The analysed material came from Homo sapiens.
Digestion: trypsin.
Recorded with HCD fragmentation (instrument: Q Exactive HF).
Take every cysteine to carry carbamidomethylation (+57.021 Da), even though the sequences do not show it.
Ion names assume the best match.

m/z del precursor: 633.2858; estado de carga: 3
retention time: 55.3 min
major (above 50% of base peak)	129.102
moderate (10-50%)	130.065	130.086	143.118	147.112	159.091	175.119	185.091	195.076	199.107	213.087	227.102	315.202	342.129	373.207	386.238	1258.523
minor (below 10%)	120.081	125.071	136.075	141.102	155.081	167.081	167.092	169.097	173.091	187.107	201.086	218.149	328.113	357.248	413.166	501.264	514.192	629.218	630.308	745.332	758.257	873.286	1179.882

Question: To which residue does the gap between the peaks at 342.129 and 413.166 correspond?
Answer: gap=71.037; residue=alanine (A); residue mass=71.037

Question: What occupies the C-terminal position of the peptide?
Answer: Lysine, symbol K.

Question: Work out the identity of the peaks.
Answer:
m/z 129.102: y1-H2O
m/z 130.086: y1-NH3
m/z 141.102: internal AP-CO
m/z 147.112: y1
m/z 159.091: Imm-W
m/z 169.097: internal AP
m/z 173.091: internal EA-CO
m/z 185.091: a2
m/z 195.076: b2-H2O
m/z 199.107: internal PE-CO
m/z 201.086: internal EA
m/z 213.087: b2
m/z 218.149: y2
m/z 227.102: internal PE
m/z 315.202: y3
m/z 328.113: internal PDD
m/z 342.129: b3
m/z 386.238: y4
m/z 413.166: b4
m/z 501.264: y5
m/z 514.192: internal PDDW
m/z 629.218: internal PDDWD
m/z 630.308: y6
m/z 745.332: y7
m/z 758.257: internal PDDWDE
m/z 1258.523: y11

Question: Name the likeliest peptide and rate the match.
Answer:
* DPEAVKPDDWDEDAPAK (confident, 99%)